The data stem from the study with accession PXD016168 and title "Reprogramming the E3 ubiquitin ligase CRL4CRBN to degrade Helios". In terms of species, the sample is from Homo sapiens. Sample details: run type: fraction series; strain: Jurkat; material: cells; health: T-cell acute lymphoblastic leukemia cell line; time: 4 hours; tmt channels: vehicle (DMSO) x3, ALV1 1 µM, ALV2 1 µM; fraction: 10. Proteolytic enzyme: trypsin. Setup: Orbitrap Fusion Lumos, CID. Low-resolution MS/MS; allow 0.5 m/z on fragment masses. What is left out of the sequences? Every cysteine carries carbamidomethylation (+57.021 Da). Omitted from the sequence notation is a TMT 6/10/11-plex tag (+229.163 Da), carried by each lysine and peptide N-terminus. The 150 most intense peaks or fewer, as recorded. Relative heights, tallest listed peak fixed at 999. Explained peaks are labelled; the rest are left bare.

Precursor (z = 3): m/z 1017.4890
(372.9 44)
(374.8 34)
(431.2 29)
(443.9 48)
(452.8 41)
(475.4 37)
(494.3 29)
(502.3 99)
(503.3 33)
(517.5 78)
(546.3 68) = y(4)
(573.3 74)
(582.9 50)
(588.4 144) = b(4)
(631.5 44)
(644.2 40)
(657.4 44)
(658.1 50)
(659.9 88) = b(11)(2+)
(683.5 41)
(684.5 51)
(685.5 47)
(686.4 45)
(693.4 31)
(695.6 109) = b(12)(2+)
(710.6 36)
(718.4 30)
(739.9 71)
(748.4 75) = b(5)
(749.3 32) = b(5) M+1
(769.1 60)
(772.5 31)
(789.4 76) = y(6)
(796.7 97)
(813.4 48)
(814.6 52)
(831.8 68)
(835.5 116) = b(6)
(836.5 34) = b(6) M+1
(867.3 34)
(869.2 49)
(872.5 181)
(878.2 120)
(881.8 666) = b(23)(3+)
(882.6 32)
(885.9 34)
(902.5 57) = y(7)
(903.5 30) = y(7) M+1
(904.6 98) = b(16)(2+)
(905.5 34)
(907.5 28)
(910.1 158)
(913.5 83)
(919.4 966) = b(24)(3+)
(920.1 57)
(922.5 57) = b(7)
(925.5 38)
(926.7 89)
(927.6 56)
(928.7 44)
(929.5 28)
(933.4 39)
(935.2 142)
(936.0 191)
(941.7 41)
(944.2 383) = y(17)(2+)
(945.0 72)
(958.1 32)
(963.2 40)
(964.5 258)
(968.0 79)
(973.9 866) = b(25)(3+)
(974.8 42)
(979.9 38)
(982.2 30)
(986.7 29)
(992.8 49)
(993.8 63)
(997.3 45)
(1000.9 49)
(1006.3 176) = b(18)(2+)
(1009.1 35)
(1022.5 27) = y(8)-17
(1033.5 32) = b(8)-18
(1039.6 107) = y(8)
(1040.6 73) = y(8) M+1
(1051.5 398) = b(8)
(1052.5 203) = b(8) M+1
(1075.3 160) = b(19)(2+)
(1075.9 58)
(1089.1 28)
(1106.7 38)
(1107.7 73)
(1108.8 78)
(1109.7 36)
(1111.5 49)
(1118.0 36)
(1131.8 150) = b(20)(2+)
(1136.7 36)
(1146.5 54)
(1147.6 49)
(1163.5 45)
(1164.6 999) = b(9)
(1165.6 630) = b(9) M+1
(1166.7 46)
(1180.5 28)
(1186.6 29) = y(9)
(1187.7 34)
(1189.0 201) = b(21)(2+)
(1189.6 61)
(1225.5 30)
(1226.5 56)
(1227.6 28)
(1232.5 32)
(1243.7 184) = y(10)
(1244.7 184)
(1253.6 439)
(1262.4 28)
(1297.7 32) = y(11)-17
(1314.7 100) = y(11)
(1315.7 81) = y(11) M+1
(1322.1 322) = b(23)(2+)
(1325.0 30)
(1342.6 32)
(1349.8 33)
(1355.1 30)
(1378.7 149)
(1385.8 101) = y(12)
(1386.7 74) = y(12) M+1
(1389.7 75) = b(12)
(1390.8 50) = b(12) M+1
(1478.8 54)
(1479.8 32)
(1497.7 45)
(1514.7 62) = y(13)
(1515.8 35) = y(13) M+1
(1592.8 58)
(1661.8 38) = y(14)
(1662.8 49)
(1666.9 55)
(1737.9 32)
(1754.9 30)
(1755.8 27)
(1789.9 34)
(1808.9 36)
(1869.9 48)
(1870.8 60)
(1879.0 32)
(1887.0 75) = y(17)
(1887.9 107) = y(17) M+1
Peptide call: SGTICSSELPGAFEAAGFHLNEHLYN
Reliability: firm
Formula: C132[13C]4H201N34[15N]O43S; Matched intensity: 57%; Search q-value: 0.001; Protein: Calpain small subunit 1 (CAPNS1, P04632); Neutral mass: 3049.445 Da